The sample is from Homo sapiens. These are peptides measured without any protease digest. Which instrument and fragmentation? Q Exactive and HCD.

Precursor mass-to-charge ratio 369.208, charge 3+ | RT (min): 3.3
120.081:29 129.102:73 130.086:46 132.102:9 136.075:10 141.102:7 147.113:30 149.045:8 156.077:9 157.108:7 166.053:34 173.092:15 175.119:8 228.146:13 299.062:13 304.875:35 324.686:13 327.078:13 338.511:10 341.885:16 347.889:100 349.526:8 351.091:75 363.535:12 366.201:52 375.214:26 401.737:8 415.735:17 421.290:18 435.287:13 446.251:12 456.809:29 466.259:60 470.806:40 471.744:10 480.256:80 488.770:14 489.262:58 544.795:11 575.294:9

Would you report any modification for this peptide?
No reportable modification.

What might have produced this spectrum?
RAFAERVEK, 99%

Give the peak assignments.
120.08 [Imm-F], 129.10 [y1-H2O], 130.09 [y1-NH3], 147.11 [y1], 228.15 [b2], 363.54 [parent-NH3(3+)], 366.20 [b6(2+)], 375.21 [b3], 415.74 [b7(2+)], 446.25 [b4], 471.74 [b8-NH3(2+)], 480.26 [b8(2+)], 575.29 [b5]

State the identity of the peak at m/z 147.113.
The peak at m/z 147.113 is y1: the last residue (K), charge 1+.

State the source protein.
Nucleosome-remodeling factor subunit BPTF (BPTF, Q12830), residues 2024 to 2032.